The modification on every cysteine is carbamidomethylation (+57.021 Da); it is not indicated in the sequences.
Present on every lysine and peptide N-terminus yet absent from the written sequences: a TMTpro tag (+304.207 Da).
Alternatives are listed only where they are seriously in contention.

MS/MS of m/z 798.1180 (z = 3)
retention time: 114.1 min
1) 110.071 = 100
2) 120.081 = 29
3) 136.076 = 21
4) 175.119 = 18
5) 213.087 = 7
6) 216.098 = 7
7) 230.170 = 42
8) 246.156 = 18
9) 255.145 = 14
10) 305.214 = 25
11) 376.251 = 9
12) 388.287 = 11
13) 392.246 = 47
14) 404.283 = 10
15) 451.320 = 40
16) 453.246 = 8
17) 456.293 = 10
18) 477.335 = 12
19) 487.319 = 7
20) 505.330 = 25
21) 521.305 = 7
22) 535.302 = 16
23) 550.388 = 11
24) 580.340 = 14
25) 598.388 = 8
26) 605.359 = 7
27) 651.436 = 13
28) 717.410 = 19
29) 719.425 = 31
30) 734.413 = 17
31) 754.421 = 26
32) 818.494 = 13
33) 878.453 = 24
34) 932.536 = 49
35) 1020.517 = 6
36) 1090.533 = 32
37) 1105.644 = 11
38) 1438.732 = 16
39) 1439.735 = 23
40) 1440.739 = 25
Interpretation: VSLDVNHFAPDELTVK [99%]
Mods: only the fixed ones
Elemental formula: C96[13C]14H176N22[15N]4O32
Calculated mass: 2391.3295 Da
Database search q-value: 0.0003
From protein: Heat shock protein beta-1 (HSPB1, P04792)
Location: 97-112
Protein's organism: Homo sapiens
Observed mass: 2391.332 Da
Order taken from the database: S2-D4, F8-A9, P10-L13
Peak assignments: 451.320 [y1], 550.388 [y2], 651.436 [y3], 1105.644 [y7], 404.283 [b1], 719.425 [b4], 818.494 [b5], 932.536 [b6], 535.302 [b7²⁺], 213.087 [internal-PD], 110.071 [H immonium], 120.081 [F immonium], 305.214 [cleaved tag]

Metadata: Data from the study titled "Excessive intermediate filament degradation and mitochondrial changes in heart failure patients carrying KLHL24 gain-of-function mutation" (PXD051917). The sample was taken from Homo sapiens. For digestion, trypsin was used. Precursors were fragmented using HCD; instrument: Orbitrap Exploris 480.